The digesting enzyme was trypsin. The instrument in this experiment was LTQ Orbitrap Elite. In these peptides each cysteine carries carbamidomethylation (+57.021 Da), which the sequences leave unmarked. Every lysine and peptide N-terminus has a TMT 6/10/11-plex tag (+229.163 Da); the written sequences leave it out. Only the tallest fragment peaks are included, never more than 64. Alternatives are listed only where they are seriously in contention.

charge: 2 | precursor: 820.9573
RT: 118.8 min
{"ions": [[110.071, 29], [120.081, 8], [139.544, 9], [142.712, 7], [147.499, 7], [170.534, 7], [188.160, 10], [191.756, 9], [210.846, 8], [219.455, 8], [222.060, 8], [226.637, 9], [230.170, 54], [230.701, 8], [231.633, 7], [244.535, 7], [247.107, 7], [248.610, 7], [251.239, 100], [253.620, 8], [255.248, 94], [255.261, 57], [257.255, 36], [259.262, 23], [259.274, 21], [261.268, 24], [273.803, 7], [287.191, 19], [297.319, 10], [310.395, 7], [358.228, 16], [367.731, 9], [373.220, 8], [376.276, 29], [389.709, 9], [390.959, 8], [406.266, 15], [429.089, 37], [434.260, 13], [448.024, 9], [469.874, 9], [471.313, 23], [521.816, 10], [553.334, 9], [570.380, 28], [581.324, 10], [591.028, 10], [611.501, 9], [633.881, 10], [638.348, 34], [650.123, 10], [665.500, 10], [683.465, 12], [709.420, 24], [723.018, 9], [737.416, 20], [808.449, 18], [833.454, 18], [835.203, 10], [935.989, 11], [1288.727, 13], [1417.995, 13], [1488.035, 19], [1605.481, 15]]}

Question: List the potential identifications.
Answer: GFFGVAPGTSDK, probability 0.99

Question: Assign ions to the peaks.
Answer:
mz,ion
376.276,y1
833.454,y6
287.191,b1
434.260,b2
581.324,b3
638.348,b4
737.416,b5
808.449,b6
406.266,a2
553.334,a3
709.420,a5
120.081,imm(F)
230.170,tag ion

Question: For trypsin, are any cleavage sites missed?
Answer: No, none.

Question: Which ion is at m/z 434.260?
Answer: The ion b2 gives the peak at m/z 434.260; it corresponds to the first 2 residues (GF), charge 1+.